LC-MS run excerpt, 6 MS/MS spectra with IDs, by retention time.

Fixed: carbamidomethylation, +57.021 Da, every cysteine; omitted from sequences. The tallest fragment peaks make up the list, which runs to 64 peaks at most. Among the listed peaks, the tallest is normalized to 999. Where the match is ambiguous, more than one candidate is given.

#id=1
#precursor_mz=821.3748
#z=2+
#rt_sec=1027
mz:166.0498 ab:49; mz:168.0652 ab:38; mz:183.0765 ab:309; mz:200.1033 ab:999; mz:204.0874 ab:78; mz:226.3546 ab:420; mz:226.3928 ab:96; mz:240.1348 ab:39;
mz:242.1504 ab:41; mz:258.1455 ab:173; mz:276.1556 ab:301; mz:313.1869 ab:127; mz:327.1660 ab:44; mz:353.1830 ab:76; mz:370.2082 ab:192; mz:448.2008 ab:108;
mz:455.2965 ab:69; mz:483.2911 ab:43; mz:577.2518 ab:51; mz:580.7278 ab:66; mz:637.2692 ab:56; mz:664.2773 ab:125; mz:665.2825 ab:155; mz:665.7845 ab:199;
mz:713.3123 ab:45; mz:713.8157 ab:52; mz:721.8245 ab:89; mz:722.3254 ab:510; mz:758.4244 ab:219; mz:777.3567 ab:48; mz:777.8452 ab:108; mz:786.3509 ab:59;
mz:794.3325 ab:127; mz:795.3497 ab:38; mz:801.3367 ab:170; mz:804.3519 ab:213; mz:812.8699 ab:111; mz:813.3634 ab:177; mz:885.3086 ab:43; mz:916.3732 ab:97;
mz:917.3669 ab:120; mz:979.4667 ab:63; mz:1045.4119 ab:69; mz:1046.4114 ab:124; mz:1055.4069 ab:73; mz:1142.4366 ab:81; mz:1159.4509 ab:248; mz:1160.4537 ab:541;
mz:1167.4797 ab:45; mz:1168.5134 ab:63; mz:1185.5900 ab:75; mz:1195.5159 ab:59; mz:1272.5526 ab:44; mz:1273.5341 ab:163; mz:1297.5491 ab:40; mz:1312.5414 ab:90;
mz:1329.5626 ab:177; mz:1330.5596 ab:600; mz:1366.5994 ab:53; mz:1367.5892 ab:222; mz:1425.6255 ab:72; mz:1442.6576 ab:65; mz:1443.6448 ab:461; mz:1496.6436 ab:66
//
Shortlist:
1) AQLGINEDHSEGDEK (secure, 99%)
Elemental formula: C66H104N20O29; Bond coverage: 11 of 14
What each peak is:
- 200.1033: b(2)
- 183.0765: b(2)-NH3
- 276.1556: y(2)
- 1159.4509: y(10)
- 665.7845: y(12)(2+) iso1
- 370.2082: b(4)
- 1329.5626: y(12)
- 258.1455: y(2)-H2O
- 801.3367: y(7)
- 665.2825: y(12)(2+)
- 313.1869: b(3)
- 664.2773: y(6)
- 812.8699: parent-NH3(2+)
- 448.2008: y(4)
- 916.3732: y(8)
- 1312.5414: y(12)-NH3
- 721.8245: y(13)(2+)
- 1142.4366: y(10)-NH3
- 353.1830: b(4)-NH3
- 1425.6255: y(13)-NH3
- 455.2965: a(5)
- 1045.4119: y(9)
- 1442.6576: y(13)
- 1366.5994: b(13)
- 713.8157: y(13)-NH3(2+) iso1
- 577.2518: y(5)
- 713.3123: y(13)-NH3(2+)
- 1272.5526: y(11)
- 483.2911: b(5)
- 242.1504: QL internal

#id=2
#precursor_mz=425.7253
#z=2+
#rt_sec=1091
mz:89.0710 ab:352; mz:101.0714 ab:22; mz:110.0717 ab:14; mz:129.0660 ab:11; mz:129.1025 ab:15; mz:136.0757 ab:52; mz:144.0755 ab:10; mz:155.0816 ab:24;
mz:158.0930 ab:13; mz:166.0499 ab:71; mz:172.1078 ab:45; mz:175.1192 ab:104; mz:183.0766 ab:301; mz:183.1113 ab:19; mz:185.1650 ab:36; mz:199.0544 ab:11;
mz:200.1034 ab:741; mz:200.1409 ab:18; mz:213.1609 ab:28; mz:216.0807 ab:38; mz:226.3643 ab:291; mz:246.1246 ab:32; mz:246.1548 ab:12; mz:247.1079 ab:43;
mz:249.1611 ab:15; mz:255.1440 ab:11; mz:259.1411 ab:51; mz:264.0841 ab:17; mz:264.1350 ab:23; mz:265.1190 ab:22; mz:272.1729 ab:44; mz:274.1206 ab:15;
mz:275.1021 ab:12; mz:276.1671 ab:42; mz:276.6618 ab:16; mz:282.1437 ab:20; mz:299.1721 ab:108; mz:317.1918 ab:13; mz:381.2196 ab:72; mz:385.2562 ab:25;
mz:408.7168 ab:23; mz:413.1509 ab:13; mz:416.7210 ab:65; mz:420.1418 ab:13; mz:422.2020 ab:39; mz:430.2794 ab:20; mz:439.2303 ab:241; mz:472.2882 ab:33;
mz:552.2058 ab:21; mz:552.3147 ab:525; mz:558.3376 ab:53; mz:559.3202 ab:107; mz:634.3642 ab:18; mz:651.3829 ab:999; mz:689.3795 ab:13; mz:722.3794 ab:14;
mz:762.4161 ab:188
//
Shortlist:
1) QYSSLPR (probable, 90%)
Elemental formula: C37H59N11O12; Bond coverage: 6 of 6
What each peak is:
- 559.3202: y(5)
- 175.1192: y(1)
- 416.7210: parent-H2O(2+)
- 136.0757: Imm-Y
- 272.1729: y(2)
- 472.2882: y(4)
- 385.2562: y(3)
- 264.1350: a(2)
- 101.0714: a(1)
- 274.1206: b(2)-H2O
- 722.3794: y(6)
- 158.0930: y(1)-NH3
- 275.1021: b(2)-NH3
- 255.1440: y(2)-NH3

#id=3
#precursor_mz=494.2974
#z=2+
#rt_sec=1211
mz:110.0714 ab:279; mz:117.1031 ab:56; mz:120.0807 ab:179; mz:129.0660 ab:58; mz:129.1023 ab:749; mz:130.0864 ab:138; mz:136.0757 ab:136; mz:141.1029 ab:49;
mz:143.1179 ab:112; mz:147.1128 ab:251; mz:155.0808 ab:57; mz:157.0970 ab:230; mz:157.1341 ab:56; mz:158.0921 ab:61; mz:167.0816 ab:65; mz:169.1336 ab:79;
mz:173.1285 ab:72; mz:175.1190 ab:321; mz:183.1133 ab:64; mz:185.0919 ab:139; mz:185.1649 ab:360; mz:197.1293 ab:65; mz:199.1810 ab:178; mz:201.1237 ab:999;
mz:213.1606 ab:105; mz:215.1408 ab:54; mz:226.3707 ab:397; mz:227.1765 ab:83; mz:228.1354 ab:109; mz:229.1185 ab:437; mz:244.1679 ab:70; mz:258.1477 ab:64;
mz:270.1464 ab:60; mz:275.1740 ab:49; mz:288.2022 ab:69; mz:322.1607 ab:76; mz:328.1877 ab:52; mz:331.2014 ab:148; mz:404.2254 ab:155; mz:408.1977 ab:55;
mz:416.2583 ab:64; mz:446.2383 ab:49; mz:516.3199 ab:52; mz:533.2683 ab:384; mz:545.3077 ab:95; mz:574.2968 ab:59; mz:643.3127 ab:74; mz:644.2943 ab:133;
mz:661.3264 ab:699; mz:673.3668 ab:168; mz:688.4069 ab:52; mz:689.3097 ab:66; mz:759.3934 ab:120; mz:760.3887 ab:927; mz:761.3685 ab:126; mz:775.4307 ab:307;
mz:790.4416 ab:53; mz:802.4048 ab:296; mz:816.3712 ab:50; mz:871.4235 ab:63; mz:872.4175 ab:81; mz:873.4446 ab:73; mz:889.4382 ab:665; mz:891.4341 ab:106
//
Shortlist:
1) VLSTAAGIQK (probable, 90%)
Elemental formula: C43H78N12O14; Bond coverage: 5 of 9
What each peak is:
- 129.1023: y(1)-H2O
- 185.1649: a(2)
- 775.4307: y(8)
- 147.1128: y(1)
- 130.0864: y(1)-NH3
- 213.1606: b(2)
- 258.1477: y(2)-NH3
- 688.4069: y(7)
- 516.3199: y(5)
- 275.1740: y(2)

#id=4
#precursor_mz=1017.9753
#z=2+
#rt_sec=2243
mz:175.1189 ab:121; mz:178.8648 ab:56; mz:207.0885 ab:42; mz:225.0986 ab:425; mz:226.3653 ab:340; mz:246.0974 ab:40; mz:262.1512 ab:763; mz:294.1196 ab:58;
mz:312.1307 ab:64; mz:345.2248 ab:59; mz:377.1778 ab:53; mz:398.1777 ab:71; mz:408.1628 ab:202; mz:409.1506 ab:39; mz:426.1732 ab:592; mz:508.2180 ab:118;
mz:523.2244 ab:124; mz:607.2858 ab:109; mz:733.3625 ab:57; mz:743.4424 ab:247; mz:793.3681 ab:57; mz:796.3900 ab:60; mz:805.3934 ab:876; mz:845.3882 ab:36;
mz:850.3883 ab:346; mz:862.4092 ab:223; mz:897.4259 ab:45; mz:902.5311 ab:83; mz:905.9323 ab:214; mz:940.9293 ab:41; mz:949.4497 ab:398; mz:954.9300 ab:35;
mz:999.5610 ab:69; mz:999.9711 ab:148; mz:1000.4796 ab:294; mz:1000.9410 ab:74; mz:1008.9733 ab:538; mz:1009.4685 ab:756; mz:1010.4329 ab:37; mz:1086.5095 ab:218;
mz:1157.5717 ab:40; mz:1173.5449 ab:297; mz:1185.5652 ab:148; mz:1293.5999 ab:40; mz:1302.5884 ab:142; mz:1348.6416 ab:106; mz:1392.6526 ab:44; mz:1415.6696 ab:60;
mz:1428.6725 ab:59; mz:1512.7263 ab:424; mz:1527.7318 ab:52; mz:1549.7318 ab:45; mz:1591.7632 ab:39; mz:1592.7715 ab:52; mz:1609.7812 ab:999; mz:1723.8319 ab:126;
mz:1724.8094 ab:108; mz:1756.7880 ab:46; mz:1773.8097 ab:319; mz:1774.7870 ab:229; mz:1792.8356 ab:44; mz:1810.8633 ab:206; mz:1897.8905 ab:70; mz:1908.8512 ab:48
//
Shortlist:
1) HSSNPPLESHVGWVMDSR (secure, 99%)
Elemental formula: C87H131N27O28S; Bond coverage: 15 of 17
What each peak is:
- 1609.7812: y(14)
- 805.3934: y(14)(2+)
- 262.1512: y(2)
- 1009.4685: parent-NH3(2+)
- 426.1732: b(4)
- 1008.9733: parent-H2O(2+)
- 225.0986: b(2)
- 1512.7263: y(13)
- 850.3883: y(7)
- 1773.8097: b(16)
- 1173.5449: y(10)
- 862.4092: b(8)
- 905.9323: y(16)(2+)
- 1810.8633: y(16)
- 408.1628: b(4)-H2O
- 1185.5652: b(11)
- 1302.5884: y(11)
- 1723.8319: y(15)
- 523.2244: b(5)
- 175.1189: y(1)
- 508.2180: y(4)
- 607.2858: y(5)
- 398.1777: a(4)
- 1897.8905: y(17)
- 312.1307: b(3)
- 1415.6696: y(12)
- 796.3900: y(14)-H2O(2+)
- 1428.6725: b(13)
- 294.1196: b(3)-H2O
- 793.3681: y(6)
- 733.3625: b(7)
- 377.1778: y(3)
- 1592.7715: y(14)-H2O iso1
- 1527.7318: b(14)
- 1756.7880: b(16)-NH3
- 897.4259: y(16)-NH3(2+)
- 1792.8356: y(16)-H2O
- 207.0885: b(2)-H2O
- 940.9293: y(17)-NH3(2+)
- 1157.5717: a(11)
- 1591.7632: y(14)-H2O
- 409.1506: b(4)-NH3
- 845.3882: b(8)-NH3

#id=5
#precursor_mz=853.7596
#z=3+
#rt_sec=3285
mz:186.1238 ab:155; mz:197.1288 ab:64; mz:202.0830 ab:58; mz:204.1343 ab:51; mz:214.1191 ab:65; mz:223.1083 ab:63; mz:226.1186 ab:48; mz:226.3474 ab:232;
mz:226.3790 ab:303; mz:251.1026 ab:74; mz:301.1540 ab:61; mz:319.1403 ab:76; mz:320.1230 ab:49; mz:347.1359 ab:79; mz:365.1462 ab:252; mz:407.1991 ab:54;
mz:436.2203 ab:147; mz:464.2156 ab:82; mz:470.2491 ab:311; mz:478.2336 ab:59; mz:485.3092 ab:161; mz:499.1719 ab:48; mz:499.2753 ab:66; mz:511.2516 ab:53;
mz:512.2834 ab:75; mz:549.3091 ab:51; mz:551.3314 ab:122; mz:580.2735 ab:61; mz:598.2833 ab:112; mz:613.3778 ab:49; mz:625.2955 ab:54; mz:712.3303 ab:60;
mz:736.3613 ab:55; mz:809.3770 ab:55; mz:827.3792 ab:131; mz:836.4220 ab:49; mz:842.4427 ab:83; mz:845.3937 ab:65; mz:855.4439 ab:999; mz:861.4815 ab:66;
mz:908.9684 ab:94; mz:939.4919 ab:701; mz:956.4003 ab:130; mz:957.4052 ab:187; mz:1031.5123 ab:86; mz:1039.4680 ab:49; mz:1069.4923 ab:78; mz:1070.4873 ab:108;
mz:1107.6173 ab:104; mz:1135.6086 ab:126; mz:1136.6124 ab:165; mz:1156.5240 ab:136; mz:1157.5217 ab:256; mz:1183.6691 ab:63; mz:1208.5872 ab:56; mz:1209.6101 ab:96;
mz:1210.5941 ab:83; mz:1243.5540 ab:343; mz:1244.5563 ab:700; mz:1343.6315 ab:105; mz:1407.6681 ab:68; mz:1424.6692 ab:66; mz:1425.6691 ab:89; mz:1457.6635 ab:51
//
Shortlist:
1) GDLGPASPSQELGSQPVPGGDGAPALGK (probable, 90%)
Elemental formula: C109H175N31O40; Bond coverage: 8 of 27
What each peak is:
- 939.4919: y(11)
- 470.2491: y(11)(2+)
- 1136.6124: y(13) iso1
- 485.3092: y(5)
- 186.1238: y(2)-H2O
- 1135.6086: y(13)
- 598.2833: b(7)
- 1425.6691: b(15) iso1
- 842.4427: y(10)
- 1424.6692: b(15)
- 580.2735: b(7)-H2O
- 511.2516: b(6)
- 204.1343: y(2)
- 1039.4680: b(11)
- 226.1186: GPA internal
Probably mixed in: YSNVSSIEDSFAMEK, 2+, precursor 853.88. Ions: b(2) 251.1026, b(3) 365.1462, y(3) 407.1991, b(4) 464.2156, y(4) 478.2336, y(6) 712.3303, y(8) 956.4003, y(9) 1069.4923, y(10) 1156.5240, y(11) 1243.5540

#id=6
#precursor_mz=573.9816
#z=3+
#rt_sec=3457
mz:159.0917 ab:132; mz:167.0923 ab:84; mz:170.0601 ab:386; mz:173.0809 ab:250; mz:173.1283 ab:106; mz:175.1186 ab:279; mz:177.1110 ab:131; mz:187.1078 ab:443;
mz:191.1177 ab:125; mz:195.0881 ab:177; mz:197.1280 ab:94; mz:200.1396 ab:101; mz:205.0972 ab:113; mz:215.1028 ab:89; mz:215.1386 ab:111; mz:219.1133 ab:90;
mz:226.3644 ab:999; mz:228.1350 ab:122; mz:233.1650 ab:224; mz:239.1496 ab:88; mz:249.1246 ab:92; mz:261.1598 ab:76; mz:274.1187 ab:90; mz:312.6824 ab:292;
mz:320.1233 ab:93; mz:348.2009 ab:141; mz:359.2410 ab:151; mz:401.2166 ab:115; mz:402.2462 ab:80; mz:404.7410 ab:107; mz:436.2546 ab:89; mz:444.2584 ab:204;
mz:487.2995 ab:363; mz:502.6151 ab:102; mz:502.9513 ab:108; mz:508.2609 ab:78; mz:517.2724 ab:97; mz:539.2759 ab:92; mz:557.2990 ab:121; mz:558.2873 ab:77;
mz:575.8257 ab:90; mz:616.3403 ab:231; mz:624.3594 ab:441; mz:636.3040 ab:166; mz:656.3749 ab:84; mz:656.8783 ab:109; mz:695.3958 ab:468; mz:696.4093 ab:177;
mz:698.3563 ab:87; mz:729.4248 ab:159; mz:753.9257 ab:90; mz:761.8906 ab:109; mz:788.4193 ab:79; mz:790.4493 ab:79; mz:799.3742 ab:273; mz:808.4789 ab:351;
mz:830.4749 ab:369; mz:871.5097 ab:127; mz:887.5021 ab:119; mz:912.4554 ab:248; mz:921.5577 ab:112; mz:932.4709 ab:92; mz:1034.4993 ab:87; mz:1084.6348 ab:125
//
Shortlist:
1) DVGHNIYILAHQLAR (secure, 99%)
Elemental formula: C77H122N24O21; Bond coverage: 10 of 14
What each peak is:
- 695.3958: y(6)
- 187.1078: a(2)
- 624.3594: y(5)
- 487.2995: y(4)
- 808.4789: y(7)
- 312.6824: y(5)(2+)
- 175.1186: y(1)
- 799.3742: b(7)
- 912.4554: b(8)
- 636.3040: b(6)
- 359.2410: y(3)
- 348.2009: y(6)(2+)
- 1084.6348: y(9)
- 205.0972: b(4)(2+)
- 921.5577: y(8)
- 656.8783: y(11)(2+) iso1
- 502.9513: y(13)(3+) iso1
- 404.7410: y(7)(2+)
- 502.6151: y(13)(3+)
- 215.1028: b(2)
- 656.3749: y(11)(2+)

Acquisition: In terms of species, the sample is from Homo sapiens. The sample: strain: MCF7; material: cells; extract: pan-14-3-3 immunoprecipitation. Protease: trypsin. Mass spectrometer: Orbitrap Exploris 480. Fragmentation method: HCD.